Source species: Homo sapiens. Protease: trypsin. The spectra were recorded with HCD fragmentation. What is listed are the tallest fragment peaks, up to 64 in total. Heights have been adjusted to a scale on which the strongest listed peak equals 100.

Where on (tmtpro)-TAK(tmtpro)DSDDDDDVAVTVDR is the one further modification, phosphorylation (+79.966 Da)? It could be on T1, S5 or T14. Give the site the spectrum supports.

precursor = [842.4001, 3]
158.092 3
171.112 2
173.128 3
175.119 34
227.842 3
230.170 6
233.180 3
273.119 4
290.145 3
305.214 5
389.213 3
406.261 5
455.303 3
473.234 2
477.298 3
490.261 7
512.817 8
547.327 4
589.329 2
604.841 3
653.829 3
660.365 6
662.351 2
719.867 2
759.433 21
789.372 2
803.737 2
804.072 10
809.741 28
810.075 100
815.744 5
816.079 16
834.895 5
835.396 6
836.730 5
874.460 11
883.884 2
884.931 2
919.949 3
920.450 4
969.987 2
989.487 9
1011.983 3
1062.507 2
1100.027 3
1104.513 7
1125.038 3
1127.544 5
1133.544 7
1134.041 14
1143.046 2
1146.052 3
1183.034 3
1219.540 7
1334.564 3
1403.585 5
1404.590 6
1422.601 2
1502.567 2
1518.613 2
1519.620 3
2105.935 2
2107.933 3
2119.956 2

So it is S5: (tmtpro)-TAK(tmtpro)DS(ph)DDDDDVAVTVDR. The ions b1 at 406.261, b2 at 477.298 and b4++ at 512.817 fit S5 and not T1. Fits S5, not T14: y7 at 759.433, y8 at 874.460 and y9 at 989.487.

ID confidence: 99%
Assigned peaks:
175.119 y1
290.145 y2
389.213 y3
490.261 y4
589.329 y5
660.365 y6
759.433 y7
874.460 y8
989.487 y9
1104.513 y10
1219.540 y11
1334.564 y12
406.261 b1
477.298 b2
455.303 b3++
512.817 b4++
653.829 b6++
883.884 b10++
158.092 y1-NH3
273.119 y2-NH3
473.234 y4-NH3
1403.585 y13-H3PO4
1518.613 y14-H3PO4
547.327 b5-H3PO4++
604.841 b6-H3PO4++
662.351 b7-H3PO4++
719.867 b8-H3PO4++
834.895 b10-H3PO4++
919.949 b12-H3PO4++
809.741 prec-H3PO4+++
836.730 prec-NH3+++
171.112 internal VA
305.214 cleaved tag
835.396 b10-H3PO4++ isotope
920.450 b12-H3PO4++ isotope
1404.590 y13-H3PO4 isotope
1519.620 y14-H3PO4 isotope